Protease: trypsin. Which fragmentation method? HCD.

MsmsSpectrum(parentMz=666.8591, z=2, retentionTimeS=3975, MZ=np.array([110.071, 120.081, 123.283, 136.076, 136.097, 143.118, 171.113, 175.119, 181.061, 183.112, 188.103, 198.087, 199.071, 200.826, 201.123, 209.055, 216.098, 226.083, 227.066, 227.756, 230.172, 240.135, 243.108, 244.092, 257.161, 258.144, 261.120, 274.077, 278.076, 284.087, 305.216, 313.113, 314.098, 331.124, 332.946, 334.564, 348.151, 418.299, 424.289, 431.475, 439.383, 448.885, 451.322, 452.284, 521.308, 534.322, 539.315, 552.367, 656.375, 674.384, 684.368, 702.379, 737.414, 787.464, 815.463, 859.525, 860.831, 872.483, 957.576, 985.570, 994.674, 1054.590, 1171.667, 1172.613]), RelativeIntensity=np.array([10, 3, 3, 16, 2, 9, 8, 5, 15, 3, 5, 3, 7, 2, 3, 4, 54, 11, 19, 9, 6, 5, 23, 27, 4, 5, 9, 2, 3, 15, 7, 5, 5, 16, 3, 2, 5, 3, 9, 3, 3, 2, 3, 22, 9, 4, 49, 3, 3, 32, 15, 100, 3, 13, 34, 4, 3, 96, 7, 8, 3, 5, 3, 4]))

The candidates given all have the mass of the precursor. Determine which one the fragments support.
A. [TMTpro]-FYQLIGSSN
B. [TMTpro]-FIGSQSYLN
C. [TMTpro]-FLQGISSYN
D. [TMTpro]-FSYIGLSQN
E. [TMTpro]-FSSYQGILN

Answer: D

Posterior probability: 99%
Marked peaks:
120.081	imm. F
136.076	imm. Y
143.118	internal IG-CO
171.113	internal IG
183.112	internal LS-H2O
188.103	internal SQ-CO
198.087	internal SQ-H2O
201.123	internal LS
216.098	internal SQ
240.135	internal GLS-H2O
243.108	y2-H2O
244.092	y2-NH3
258.144	internal GLS
261.120	y2
305.216	tag ion
331.124	y3-NH3
348.151	y3
424.289	a1
452.284	b1
521.308	b2-H2O
539.315	b2
674.384	a3
684.368	b3-H2O
702.379	b3
787.464	a4
815.463	b4
872.483	b5
957.576	a6
985.570	b6
1054.590	b7-H2O